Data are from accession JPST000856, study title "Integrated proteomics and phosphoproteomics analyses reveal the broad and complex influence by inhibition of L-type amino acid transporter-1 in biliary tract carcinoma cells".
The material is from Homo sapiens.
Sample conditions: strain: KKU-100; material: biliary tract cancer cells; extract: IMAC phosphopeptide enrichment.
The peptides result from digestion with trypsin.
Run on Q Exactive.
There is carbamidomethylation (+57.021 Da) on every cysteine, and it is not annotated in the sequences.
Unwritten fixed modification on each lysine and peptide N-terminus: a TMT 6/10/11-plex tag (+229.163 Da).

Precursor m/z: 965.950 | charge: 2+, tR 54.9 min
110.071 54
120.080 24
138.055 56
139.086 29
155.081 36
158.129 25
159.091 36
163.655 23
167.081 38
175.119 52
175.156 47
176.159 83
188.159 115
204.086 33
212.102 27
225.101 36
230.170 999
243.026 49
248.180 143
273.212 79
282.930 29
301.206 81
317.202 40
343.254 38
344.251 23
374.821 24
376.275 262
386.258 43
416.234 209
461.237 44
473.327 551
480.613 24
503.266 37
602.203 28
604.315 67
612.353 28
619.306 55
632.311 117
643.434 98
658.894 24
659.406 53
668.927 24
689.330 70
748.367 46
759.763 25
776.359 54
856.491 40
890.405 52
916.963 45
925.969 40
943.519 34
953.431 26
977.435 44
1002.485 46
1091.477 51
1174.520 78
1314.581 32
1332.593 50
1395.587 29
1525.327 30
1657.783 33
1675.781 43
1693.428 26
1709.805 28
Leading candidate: ADSEGSNSGGT(ph)WPK (confidence 0.99)
Mods: phosphorylation on T11; Theoretical neutral mass: 1929.8875 Da; Cleavages seen: 12 of 13; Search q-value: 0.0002; Source protein: Disks large homolog 5 (DLG5, Q8TDM6); Residues: 936-949; Taxon: Homo sapiens; Measured neutral mass: 1929.885 Da
Fragment matches: 230.170 intact tag, 473.327 y2, 376.275 y1, 416.234 b2, 632.311 b4, 301.206 b1, 273.212 a1, 1174.520 b11-H3PO4, 689.330 b5, 604.315 a4, 776.359 b6, 659.406 y3, 890.405 b7, 1091.477 b10, 748.367 a6, 916.963 prec-H3PO4++, 977.435 b8, 856.491 y6-H3PO4, 503.266 b3, 159.091 immonium W, 943.519 y7-H3PO4